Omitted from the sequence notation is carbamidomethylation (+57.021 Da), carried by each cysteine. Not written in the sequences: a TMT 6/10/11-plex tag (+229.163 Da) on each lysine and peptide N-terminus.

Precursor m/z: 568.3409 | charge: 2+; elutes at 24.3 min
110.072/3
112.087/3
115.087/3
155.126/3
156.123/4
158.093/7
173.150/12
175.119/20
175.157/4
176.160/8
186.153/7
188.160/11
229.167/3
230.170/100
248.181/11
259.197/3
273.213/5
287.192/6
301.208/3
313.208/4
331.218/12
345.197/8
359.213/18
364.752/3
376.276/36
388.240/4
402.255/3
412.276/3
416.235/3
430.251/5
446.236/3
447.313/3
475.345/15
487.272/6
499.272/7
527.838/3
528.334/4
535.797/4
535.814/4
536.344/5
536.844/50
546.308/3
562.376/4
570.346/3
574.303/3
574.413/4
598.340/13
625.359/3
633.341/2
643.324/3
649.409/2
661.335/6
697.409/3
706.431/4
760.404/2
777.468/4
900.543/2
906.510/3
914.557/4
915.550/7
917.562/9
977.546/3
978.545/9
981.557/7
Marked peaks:
  376.276 y(1) +K
  475.345 y(2) +V
  562.376 y(3) +S
  649.409 y(4) +S
  706.431 y(5) +G
  777.468 y(6) +A
  359.213 b(1) +E
  430.251 b(2) +A
  487.272 b(3) +G
  574.303 b(4) +S
  661.335 b(5) +S
  760.404 b(6) +V
  643.324 b(5)-H2O
  331.218 a(1)
  402.255 a(2)
  546.308 a(4)
  633.341 a(5)
  230.170 whole tag
Putative peptide: EAGSSVK (99%)
Mods: only the fixed ones
Mass error: +1.9 ppm
Bond coverage: 6 of 6
Measured neutral mass: 1134.667 Da

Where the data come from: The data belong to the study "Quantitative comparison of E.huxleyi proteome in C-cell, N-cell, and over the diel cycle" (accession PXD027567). The sample under study is from Emiliania huxleyi. Protease used: trypsin. The spectra come from Q Exactive HF, and fragmentation was by HCD.